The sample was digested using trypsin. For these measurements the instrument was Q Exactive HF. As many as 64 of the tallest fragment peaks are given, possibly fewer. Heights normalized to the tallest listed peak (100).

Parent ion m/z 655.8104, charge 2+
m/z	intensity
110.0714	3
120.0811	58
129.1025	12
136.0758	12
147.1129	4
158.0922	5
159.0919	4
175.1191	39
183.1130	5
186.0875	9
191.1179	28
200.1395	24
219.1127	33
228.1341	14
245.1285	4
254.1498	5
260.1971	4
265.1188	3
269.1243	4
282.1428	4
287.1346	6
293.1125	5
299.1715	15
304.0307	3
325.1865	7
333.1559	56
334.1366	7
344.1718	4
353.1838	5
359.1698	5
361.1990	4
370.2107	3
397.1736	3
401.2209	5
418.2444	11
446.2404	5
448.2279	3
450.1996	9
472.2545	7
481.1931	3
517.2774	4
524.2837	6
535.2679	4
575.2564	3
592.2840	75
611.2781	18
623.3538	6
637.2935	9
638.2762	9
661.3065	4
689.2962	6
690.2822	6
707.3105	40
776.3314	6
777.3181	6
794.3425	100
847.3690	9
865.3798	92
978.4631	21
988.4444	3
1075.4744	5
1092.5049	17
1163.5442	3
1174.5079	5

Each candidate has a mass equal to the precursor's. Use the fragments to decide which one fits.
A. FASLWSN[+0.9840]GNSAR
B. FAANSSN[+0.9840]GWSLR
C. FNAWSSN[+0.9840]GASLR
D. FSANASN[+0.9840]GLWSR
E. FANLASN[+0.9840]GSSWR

E fits best. The number of matched b and y ions is 4 for A, 4 for B, 5 for C, 3 for D and 15 for E.

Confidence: 0.99
Peaks accounted for: 120.0811 [imm(F)]; 158.0922 [y1-NH3+]; 159.0919 [imm(W)]; 175.1191 [y1+]; 186.0875 [int. AN]; 191.1179 [a2+]; 200.1395 [int. NL-CO]; 219.1127 [b2+]; 228.1341 [int. NL]; 299.1715 [int. ANL]; 333.1559 [b3+]; 344.1718 [y2-NH3+]; 361.1990 [y2+]; 370.2107 [int. ANLA]; 418.2444 [a4+]; 446.2404 [b4+]; 448.2279 [y3+]; 517.2774 [b5+]; 535.2679 [y4+]; 575.2564 [y5-NH3+]; 592.2840 [y5+]; 689.2962 [y6-H2O+]; 690.2822 [y6-NH3+]; 707.3105 [y6+]; 776.3314 [y7-H2O+]; 777.3181 [y7-NH3+]; 794.3425 [y7+]; 847.3690 [y8-H2O+]; 865.3798 [y8+]; 978.4631 [y9+]; 1075.4744 [y10-NH3+]; 1092.5049 [y10+]; 1163.5442 [y11+]